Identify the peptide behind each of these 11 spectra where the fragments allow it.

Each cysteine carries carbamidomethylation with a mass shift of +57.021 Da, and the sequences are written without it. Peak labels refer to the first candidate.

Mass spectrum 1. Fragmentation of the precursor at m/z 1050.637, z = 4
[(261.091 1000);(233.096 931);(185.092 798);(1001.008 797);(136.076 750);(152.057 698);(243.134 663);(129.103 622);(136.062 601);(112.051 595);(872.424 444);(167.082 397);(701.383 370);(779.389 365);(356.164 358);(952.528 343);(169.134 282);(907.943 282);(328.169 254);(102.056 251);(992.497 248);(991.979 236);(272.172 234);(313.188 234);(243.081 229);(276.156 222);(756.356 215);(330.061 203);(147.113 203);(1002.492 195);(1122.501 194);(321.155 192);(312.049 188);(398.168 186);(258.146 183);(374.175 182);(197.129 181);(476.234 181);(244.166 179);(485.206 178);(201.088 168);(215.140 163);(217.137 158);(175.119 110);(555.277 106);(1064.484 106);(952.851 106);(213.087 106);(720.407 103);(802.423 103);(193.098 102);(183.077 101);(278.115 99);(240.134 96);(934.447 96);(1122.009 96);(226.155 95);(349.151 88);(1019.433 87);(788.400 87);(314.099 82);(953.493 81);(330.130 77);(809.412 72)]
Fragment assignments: y1 (147.113), y2 (276.156), y4 (476.234), y6 (701.383), y14++ (779.389), y16++ (872.424), y17++ (907.943), b2 (261.091), b3 (374.175), y1-H2O (129.103), y2-H2O (258.146), y20-H3PO4++ (1064.484), y21-H3PO4++ (1122.009), b2-H2O (243.081), b3-H2O (356.164), b4-H2O (485.206), a1 (102.056), a2 (233.096), internal GGY (278.115), internal PSK (313.188), internal AEE (330.130), internal AGGY (349.151), internal PKAEE (555.277), Y immonium (136.076), y21-H3PO4++ iso1 (1122.501)
Putative IDs:
#1 EMIEAGGYADS[Phospho]DEDS[Phospho]EDES[Phospho]DAGEGPSKQEETPKAEEK [tentative, 40%]
#2 EMIEAGGY[Phospho]ADS[Phospho]DEDSEDES[Phospho]DAGEGPSKQEETPKAEEK [speculative, 20%]
#3 EMIEAGGY[Phospho]ADSDEDS[Phospho]EDES[Phospho]DAGEGPSKQEETPKAEEK [speculative, 15%]
#4 EMIEAGGY[Phospho]ADS[Phospho]DEDS[Phospho]EDESDAGEGPSKQEETPKAEEK [speculative, 10%]

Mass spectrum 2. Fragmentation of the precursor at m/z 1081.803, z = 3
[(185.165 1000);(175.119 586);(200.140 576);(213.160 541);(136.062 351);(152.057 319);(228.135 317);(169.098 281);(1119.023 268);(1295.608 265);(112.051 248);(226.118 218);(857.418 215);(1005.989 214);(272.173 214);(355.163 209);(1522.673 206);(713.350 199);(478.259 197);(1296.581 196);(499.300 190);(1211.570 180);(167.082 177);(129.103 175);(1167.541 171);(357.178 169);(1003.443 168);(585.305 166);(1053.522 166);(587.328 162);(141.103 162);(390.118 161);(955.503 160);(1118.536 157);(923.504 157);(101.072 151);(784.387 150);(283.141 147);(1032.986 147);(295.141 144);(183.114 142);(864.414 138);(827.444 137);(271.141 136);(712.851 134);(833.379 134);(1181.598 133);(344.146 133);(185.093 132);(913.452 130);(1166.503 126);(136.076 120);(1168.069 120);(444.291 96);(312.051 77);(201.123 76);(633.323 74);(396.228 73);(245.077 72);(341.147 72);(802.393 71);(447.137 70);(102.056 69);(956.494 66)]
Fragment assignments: y1 (175.119), y4 (499.300), y8 (955.503), y8++ (478.259), y10++ (585.305), y13 (1522.673), b2 (213.160), y13-H3PO4++ (712.851), b9-H2O (864.414), a2 (185.165), internal PAG (226.118), internal DPAG (341.147), internal VED (344.146), internal PAGE (355.163), internal AVEG (357.178), Q immonium (101.072), E immonium (102.056), y13-H3PO4++ iso1 (713.350)
Putative IDs:
#1 IVEDPAGEAT[Phospho]AGETAVEGT[Phospho]DVDENGRPQVR via the M+1 peak [fair, 65%]
#2 IVEDPAGEATAGET[Phospho]AVEGT[Phospho]DVDENGRPQVR via the M+1 peak [speculative, 15%]
#3 IVEDPAGEAT[Phospho]AGET[Phospho]AVEGTDVDENGRPQVR via the M+1 peak [speculative, 5%]

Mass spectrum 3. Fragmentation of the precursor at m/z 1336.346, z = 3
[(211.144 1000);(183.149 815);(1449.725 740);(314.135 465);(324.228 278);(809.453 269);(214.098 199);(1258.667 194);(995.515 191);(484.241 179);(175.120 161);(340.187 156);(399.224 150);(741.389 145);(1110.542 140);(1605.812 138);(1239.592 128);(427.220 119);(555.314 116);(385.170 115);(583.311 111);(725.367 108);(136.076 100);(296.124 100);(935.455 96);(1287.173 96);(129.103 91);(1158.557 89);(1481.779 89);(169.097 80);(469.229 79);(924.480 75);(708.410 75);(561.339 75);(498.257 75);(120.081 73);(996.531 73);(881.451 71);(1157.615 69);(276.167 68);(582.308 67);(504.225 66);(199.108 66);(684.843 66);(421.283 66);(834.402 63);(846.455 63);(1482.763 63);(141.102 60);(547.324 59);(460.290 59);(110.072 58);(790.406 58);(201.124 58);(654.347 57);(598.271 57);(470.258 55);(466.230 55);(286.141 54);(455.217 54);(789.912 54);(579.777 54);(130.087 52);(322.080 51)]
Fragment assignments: y1 (175.120), y2 (276.167), y4 (460.290), y5 (561.339), y6 (708.410), y7 (809.453), y8 (924.480), y9 (995.515), y9++ (498.257), y10 (1110.542), y11 (1239.592), y13 (1449.725), y13++ (725.367), y15 (1605.812), b2 (211.144), b3 (324.228), b4 (421.283), b10 (1157.615), b11 (1258.667), b14-H3PO4 (1481.779), b14-H3PO4++ (741.389), b15-H3PO4++ (789.912), b16-H3PO4++ (846.455), a2 (183.149), internal AP-CO (141.102), internal AP (169.097), internal TP (199.108), internal DIG (286.141), internal PTD-H2O (296.124), internal PTD (314.135), internal PGS[Phospho] (322.080), internal PIE (340.187), internal APTD (385.170), internal PTDI (427.220), internal PLED (455.217), internal PIEE (469.229), internal PTDIG (484.241), internal PTDIGV (583.311), internal PIEEE (598.271), H immonium (110.072), F immonium (120.081)
Putative IDs:
#1 LPLPIEEEVHTPGS[Phospho]PIIAPTDIGVPLEDADTFTALTR via the M+2 peak [good, 95%]

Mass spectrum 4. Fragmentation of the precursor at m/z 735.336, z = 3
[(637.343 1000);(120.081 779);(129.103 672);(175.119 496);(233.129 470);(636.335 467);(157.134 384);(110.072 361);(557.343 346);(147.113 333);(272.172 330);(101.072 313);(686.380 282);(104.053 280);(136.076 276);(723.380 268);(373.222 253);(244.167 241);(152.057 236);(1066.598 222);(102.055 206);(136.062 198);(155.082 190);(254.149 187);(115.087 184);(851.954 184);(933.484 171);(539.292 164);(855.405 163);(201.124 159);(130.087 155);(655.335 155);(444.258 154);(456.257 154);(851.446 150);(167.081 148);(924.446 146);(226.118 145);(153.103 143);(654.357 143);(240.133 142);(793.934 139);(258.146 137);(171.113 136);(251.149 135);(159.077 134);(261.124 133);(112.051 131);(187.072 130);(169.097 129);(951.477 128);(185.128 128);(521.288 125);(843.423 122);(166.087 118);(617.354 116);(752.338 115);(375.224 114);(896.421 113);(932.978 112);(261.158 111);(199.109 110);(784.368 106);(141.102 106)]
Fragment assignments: y1 (147.113), y3 (375.224), y5 (617.354), b2 (185.128), y1-H2O (129.103), y1-NH3 (130.087), y2-H2O (258.146), y7-NH3 (843.423), b3-H3PO4 (254.149), a2 (157.134), Q immonium (101.072), E immonium (102.055), H immonium (110.072)
Putative IDs:
#1 ALS[Phospho]PQDAHADSAVQDLEVEK via the M+1 peak [tentative, 45%]
#2 ALSPQDAHADS[Phospho]AVQDLEVEK via the M+1 peak [speculative, 30%]

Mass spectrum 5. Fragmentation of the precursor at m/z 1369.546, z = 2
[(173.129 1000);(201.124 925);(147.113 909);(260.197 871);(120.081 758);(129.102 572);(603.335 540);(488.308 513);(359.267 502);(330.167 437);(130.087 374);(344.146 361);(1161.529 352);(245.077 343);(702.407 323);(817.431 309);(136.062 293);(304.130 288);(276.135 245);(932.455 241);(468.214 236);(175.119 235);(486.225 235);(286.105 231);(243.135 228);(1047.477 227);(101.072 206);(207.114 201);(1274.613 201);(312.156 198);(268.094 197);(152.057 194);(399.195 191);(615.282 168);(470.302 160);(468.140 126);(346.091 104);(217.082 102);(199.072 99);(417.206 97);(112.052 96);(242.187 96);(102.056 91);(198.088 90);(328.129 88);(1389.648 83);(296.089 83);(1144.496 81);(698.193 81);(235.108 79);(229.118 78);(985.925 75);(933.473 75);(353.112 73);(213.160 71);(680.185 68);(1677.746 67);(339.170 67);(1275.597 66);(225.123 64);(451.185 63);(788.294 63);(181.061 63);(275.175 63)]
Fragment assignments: y1 (147.113), y2 (260.197), y3 (359.267), y4 (488.308), y5 (603.335), y6 (702.407), y7 (817.431), y8 (932.455), y9 (1047.477), y10 (1161.529), y11 (1274.613), y12 (1389.648), b2 (201.124), b3 (330.167), y1-H2O (129.102), y1-NH3 (130.087), y2-H2O (242.187), y4-H2O (470.302), y10-NH3 (1144.496), b3-H2O (312.156), b5-H2O (486.225), a2 (173.129), internal ES-H2O (199.072), internal SF-CO (207.114), internal VI (213.160), internal ES (217.082), internal LE-H2O (225.123), internal DL (229.118), internal SF (235.108), internal LE (243.135), internal DE (245.077), internal FQ (276.135), internal DDL (344.146), internal DDD (346.091), internal ESSF (451.185), Q immonium (101.072), E immonium (102.056), F immonium (120.081)
Putative IDs:
#1 SLESSFQS[Phospho]DGDDDLNDDDVDEVIK via the M+1 peak [fair, 80%]
#2 SLESS[Phospho]FQSDGDDDLNDDDVDEVIK via the M+1 peak [speculative, 10%]
#3 SLES[Phospho]SFQSDGDDDLNDDDVDEVIK via the M+1 peak [speculative, 5%]

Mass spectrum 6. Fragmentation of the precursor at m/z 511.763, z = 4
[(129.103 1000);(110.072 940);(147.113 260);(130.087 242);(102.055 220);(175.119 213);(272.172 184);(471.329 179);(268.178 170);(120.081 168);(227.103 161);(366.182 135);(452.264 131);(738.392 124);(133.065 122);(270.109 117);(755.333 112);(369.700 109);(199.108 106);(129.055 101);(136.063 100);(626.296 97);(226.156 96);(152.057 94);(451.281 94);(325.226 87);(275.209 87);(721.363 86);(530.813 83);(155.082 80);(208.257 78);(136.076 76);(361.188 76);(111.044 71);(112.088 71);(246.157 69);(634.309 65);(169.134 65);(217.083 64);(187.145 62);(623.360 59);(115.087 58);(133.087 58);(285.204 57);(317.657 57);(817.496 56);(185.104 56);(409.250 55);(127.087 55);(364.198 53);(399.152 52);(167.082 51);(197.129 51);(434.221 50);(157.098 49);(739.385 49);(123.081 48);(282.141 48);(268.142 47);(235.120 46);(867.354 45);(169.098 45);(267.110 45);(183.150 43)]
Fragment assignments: y1 (147.113), y2 (275.209), y4 (471.329), b2 (285.204), b4+++ (157.098), b6 (623.360), b7 (738.392), b7++ (369.700), b8++ (434.221), y1-H2O (129.103), y1-NH3 (130.087), b2-NH3 (268.178), b4-H2O (451.281), b4-NH3 (452.264), b7-NH3 (721.363), b7-NH3++ (361.188), internal PGD (270.109), internal KPV (325.226), internal PGDE (399.152), E immonium (102.055), R-NH3 immonium (112.088)
Putative IDs:
#1 KRPSPGDEPESS[Phospho]PKPVKK via the M+1 peak [fair, 65%]
#2 KRPSPGDEPES[Phospho]SPKPVKK via the M+1 peak [speculative, 20%]

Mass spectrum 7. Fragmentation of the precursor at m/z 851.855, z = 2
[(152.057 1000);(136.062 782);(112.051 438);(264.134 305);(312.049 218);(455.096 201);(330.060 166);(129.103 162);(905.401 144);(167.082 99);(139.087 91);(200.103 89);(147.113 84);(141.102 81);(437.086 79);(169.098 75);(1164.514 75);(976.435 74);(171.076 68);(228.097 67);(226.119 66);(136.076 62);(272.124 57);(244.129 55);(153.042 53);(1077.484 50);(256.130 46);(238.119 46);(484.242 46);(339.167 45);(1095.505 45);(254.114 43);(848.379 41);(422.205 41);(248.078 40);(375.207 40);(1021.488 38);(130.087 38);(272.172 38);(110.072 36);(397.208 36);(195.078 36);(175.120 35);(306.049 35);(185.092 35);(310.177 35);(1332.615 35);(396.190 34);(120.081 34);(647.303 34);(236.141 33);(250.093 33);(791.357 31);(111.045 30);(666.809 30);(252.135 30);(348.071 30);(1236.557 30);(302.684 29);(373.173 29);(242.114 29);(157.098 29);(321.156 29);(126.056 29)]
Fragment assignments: y1 (147.113), y2 (310.177), y3 (397.208), y4 (484.242), y5 (647.303), y7 (791.357), y8 (848.379), y9 (905.401), y10 (976.435), y11 (1077.484), y12 (1164.514), y14 (1332.615), y14++ (666.809), y1-H2O (129.103), y1-NH3 (130.087), b2-H3PO4 (171.076), b3-H3PO4 (272.124), Y immonium (136.076)
Putative IDs:
#1 TS[Phospho]TPASTAGGGSYSSYK via the M+1 peak [tentative, 45%]
#2 TST[Phospho]PASTAGGGSYSSYK via the M+1 peak [speculative, 35%]
#3 T[Phospho]STPASTAGGGSYSSYK via the M+1 peak [speculative, 15%]

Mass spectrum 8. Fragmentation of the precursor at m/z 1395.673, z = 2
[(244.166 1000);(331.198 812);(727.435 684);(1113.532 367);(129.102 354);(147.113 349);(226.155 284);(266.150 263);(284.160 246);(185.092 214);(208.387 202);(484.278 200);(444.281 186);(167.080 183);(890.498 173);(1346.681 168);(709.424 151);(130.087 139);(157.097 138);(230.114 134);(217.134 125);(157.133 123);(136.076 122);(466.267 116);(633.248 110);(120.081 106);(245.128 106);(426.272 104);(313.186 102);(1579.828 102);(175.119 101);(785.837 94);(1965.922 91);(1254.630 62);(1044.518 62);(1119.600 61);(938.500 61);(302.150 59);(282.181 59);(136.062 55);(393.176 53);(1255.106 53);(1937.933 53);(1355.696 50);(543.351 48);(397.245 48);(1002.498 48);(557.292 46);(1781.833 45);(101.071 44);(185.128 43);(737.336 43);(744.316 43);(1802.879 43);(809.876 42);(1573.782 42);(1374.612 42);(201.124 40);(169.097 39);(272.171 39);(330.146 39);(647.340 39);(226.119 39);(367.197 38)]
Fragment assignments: y1 (147.113), y2 (244.166), y3 (331.198), y4 (444.281), y5 (543.351), y7 (727.435), y8 (890.498), y10 (1119.600), y14 (1579.828), b2 (185.128), b3 (282.181), b10 (1044.518), y1-H2O (129.102), y1-NH3 (130.087), y2-H2O (226.155), y3-H2O (313.186), y4-H2O (426.272), y7-H2O (709.424), y17-H3PO4++ (938.500), y23-H3PO4++ (1254.630), b11-H3PO4 (1113.532), b17-H3PO4 (1802.879), b18-H3PO4 (1965.922), a2 (157.133), p-H3PO4++ (1346.681), internal PS-CO (157.097), internal PS-H2O (167.080), internal PS (185.092), internal VT (201.124), internal PF-CO (217.134), internal TQ (230.114), internal PF (245.128), internal PSV-H2O (266.150), internal PSV (284.160), internal PFG (302.150), internal TQY (393.176), internal PSVL (397.245), internal PSVLS (484.278), internal PFGSED (633.248), Q immonium (101.071), F immonium (120.081), Y immonium (136.076)
Putative IDs:
#1 ALPFGSEDARS[Phospho]PTYVTQYPSVLSPK [firm, 98%]

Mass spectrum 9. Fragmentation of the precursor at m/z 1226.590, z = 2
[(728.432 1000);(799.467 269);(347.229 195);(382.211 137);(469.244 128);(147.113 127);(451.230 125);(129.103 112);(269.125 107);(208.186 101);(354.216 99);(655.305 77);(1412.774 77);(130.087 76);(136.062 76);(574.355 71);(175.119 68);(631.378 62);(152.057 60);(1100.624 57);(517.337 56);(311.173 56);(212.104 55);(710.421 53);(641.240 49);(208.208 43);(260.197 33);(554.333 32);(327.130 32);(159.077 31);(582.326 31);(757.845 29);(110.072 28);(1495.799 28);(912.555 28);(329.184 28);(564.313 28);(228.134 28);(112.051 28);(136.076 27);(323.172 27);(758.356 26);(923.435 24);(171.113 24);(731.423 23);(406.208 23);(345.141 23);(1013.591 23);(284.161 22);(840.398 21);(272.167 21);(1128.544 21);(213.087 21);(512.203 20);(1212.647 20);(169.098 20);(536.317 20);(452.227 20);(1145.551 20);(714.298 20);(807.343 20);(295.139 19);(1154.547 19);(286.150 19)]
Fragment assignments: y1 (147.113), y2 (260.197), y3 (347.229), y5 (517.337), y6 (574.355), y7 (631.378), y8 (728.432), y9 (799.467), y10 (912.555), y11 (1013.591), y12 (1100.624), y15 (1412.774), b3 (228.134), b4 (329.184), y1-H2O (129.103), y1-NH3 (130.087), y8-H2O (710.421), y16-H3PO4 (1495.799), b4-H2O (311.173), b6-H2O (469.244), b8-H2O (655.305), internal TG (159.077), internal AP (169.098), internal GI (171.113), internal PGG (212.104), internal PGGG (269.125), internal GTGE (345.141), internal PGGGI (382.211)
Putative IDs:
#1 GGITGTGEGQT[Phospho]PSQSTLAPGGGISIK via the M+1 peak [fair, 75%]
#2 GGITGT[Phospho]GEGQTPSQSTLAPGGGISIK via the M+1 peak [speculative, 20%]

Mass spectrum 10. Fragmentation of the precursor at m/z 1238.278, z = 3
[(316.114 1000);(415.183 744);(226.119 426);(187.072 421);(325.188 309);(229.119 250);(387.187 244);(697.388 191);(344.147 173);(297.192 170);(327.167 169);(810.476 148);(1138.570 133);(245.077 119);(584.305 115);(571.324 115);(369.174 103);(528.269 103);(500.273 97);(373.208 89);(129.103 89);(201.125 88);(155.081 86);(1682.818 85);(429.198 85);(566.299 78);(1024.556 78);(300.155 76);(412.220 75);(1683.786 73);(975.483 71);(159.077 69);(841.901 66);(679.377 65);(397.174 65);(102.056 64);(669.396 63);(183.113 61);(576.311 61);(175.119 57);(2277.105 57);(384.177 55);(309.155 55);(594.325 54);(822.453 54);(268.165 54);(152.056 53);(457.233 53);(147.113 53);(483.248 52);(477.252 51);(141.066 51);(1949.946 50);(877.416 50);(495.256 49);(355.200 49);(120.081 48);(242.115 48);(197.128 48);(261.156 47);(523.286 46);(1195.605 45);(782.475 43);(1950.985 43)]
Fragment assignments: y1 (147.113), y2 (261.156), b2 (187.072), b3 (316.114), b4 (415.183), b5 (528.269), y1-H2O (129.103), y10-H3PO4 (1024.556), y16-H3PO4++ (841.901), y17-H3PO4++ (877.416), y19-H3PO4 (1949.946), y19-H3PO4++ (975.483), y22-H3PO4++ (1138.570), b4-H2O (397.174), a2 (159.077), a4 (387.187), a5 (500.273), internal PGA (226.119), internal IPG (268.165), internal PQT-H2O (309.155), internal PGAV (325.188), internal PQT (327.167), internal DEV (344.147), internal STAL (373.208), internal PGAVS (412.220), internal DEVI (457.233), internal PQTPV (523.286), internal PQTPVA (594.325), E immonium (102.056)
Putative IDs:
#1 ADEVIPGAVSTALLPQTPVAPESESEPSRPAT[Phospho]ATNK via the M+2 peak [speculative, 35%]
#2 ADEVIPGAVSTALLPQTPVAPESESEPS[Phospho]RPATATNK via the M+2 peak [speculative, 30%]
#3 ADEVIPGAVSTALLPQTPVAPESESEPSRPATAT[Phospho]NK via the M+2 peak [speculative, 15%]
#4 ADEVIPGAVSTALLPQTPVAPESES[Phospho]EPSRPATATNK via the M+2 peak [speculative, 5%]

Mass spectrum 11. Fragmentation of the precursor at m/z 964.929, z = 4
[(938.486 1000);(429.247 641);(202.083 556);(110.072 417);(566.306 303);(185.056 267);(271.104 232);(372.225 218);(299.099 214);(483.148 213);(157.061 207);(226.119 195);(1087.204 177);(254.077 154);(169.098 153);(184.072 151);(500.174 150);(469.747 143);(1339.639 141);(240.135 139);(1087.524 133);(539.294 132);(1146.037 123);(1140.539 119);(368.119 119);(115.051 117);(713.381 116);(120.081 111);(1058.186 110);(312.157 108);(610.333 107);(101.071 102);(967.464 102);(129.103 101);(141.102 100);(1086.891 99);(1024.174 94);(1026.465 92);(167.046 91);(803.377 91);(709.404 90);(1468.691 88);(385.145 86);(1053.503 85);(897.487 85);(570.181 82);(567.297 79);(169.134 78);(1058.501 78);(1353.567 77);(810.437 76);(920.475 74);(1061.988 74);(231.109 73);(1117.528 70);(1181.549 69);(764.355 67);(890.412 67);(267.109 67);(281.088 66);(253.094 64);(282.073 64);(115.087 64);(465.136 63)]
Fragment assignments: y3 (372.225), y4 (429.247), y5 (566.306), y6 (713.381), y8 (938.486), y8++ (469.747), y10 (1140.539), y12 (1339.639), y13 (1468.691), y14++ (803.377), y16++ (890.412), y19++ (1026.465), y20++ (1061.988), y22++ (1146.037), y22+++ (764.355), y23++ (1181.549), y28+++ (967.464), y30+++ (1024.174), b2 (202.083), y1-H2O (129.103), b2-H2O (184.072), b2-NH3 (185.056), b3-H3PO4 (271.104), b4-H3PO4 (385.145), b5-H3PO4 (500.174), internal AP-CO (141.102), internal AP (169.098), internal PQ (226.119), internal APA (240.135), internal HE (267.109), internal PVD (312.157), Q immonium (101.071), H immonium (110.072), F immonium (120.081)
Putative IDs:
#1 SNS[Phospho]NDSTGIARPVDAPAASNASSHEAQSDPQFHGPQK via the M+1 peak [fair, 65%]
#2 SNSNDS[Phospho]TGIARPVDAPAASNASSHEAQSDPQFHGPQK via the M+1 peak [speculative, 20%]
#3 SNSNDST[Phospho]GIARPVDAPAASNASSHEAQSDPQFHGPQK via the M+1 peak [speculative, 15%]

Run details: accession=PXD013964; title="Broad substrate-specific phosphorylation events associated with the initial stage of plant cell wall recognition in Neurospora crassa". Organism(s): Neurospora crassa. Peptides were produced with trypsin as the protease. What were the spectra measured on? Q Exactive.